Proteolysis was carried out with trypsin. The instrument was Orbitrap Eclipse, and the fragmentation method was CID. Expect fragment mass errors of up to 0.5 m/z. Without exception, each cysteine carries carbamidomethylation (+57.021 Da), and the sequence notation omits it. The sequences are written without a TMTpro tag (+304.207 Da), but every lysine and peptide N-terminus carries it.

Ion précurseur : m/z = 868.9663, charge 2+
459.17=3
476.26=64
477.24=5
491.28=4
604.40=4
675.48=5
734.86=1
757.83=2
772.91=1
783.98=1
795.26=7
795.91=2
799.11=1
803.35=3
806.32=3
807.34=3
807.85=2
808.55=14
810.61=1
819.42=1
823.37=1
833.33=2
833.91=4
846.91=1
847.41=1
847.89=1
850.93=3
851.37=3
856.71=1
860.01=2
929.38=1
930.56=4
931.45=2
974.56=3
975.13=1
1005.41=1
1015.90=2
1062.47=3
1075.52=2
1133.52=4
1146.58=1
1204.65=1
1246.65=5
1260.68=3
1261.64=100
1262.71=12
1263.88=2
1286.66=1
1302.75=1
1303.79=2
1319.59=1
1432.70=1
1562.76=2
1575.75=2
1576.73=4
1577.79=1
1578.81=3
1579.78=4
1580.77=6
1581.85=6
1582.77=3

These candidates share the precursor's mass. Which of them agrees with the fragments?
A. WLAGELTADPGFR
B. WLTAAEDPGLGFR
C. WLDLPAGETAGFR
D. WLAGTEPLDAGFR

A
The b and y ion matches total 13 for A, 6 for B, 7 for C and 9 for D.

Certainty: confident
Ions assigned:
y4 476.26
y10 1062.47
y11 +A 1133.52
y12 +L 1246.65
b1 +W 491.28
b2 +L 604.40
b3 +A 675.48
b6 +GEL 974.56
b9 +TAD 1261.64
y4-17 459.17
prec-18^2+ 860.01
y4 iso1 477.24
b9 iso1 1262.71